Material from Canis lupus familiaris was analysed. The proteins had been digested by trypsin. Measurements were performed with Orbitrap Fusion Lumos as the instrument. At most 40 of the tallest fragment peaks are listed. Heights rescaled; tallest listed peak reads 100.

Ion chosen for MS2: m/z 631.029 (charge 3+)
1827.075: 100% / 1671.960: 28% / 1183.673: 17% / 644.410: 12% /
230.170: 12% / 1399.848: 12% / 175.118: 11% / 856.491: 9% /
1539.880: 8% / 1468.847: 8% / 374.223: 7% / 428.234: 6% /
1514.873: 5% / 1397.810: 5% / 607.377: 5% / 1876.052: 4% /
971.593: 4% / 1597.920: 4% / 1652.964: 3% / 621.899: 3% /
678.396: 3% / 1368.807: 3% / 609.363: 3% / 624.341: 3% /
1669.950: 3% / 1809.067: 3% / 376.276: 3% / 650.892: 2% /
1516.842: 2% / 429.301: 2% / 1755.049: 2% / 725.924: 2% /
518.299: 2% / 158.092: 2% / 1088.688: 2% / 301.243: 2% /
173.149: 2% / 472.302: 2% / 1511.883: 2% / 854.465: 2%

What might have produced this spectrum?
{"[+229.1629]-M[+15.9949]DVSK[+229.1629]PDLTAALR": "99%"}

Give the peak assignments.
y1 +R 175.118 | y6 644.410 | y8 +PD 856.491 | y9++ +K[+229.1629] 607.377 | y10++ +S 650.892 | y11 +V 1399.848 | y12 +D 1514.873 | b5++ 518.299 | b7++ +PD 624.341 | y1-NH3 158.092 | b2-CH4SO 428.234 | b5-CH4SO 971.593 | b7-CH4SO 1183.673 | b9-CH4SO 1397.810 | b10-CH4SO 1468.847 | b11-CH4SO 1539.880 | b12-CH4SO 1652.964 | intact tag 230.170

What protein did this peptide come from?
Vimentin (VIM, A0A8C0N8E3), residues 258 to 270; number of other genes with the same peptide: 5.

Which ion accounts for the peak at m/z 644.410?
The peak at m/z 644.410 is assigned to y6, which represents the last 6 residues (LTAALR), charge 1+.

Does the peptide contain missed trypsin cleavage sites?
None.